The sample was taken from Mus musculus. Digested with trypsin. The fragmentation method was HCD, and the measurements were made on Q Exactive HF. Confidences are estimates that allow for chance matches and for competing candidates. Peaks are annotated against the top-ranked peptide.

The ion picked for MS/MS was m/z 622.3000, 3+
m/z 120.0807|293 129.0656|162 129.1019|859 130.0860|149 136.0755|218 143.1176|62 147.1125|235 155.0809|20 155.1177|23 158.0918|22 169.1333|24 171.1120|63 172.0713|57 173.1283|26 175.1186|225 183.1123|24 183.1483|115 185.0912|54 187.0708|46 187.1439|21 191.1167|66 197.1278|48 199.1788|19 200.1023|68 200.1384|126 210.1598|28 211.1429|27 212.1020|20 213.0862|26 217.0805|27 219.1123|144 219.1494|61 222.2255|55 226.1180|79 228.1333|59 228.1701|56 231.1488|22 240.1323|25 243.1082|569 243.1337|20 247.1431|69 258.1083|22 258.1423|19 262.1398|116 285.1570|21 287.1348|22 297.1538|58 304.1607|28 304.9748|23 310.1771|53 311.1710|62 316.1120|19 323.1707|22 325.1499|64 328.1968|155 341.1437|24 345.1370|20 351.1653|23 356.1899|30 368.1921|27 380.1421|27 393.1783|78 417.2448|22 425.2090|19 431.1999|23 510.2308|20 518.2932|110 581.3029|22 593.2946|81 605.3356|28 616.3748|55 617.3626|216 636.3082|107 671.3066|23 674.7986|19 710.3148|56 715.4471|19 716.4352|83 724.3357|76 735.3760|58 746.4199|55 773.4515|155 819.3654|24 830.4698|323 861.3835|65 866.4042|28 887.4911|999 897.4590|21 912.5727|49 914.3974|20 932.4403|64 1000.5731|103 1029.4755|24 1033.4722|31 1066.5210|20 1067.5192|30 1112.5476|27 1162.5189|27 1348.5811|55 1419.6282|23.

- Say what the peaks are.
  y1 +K at 147.1125 | y2 +D at 262.1398 | y3 +M at 393.1783 | y5 +SL at 593.2946 | y5^2 at 297.1538 | y6 +M at 724.3357 | y7 +H at 861.3835 | y7^2 at 431.1999 | y8 +A at 932.4403 | y9 +T at 1033.4722 | y10 +E at 1162.5189 | y12 +GE at 1348.5811 | y12^2 at 674.7986 | y13 +A at 1419.6282 | y13^2 at 710.3148 | y15^2 +FA at 819.3654 | b2 +KV at 228.1701 | y1-H2O at 129.1019 | y1-NH3 at 130.0860 | b2-H2O at 210.1598 | b2-NH3 at 211.1429 | b13-H2O^2 at 671.3066 | Imm-F at 120.0807

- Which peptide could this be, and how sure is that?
  KVFAAGEETAHMSLMDK [very strong, 99%]
Probably mixed in: AGNLGGGVVTIER (2+, m/z 621.84): b2 at 129.0656 | y1 at 175.1186 | b3 at 243.1082 | y2 at 304.1607 | b4 at 356.1899 | y3 at 417.2448 | y4 at 518.2932 | y5 at 617.3626 | y7 at 773.4515 | y8 at 830.4698 | y9 at 887.4911 | y10 at 1000.5731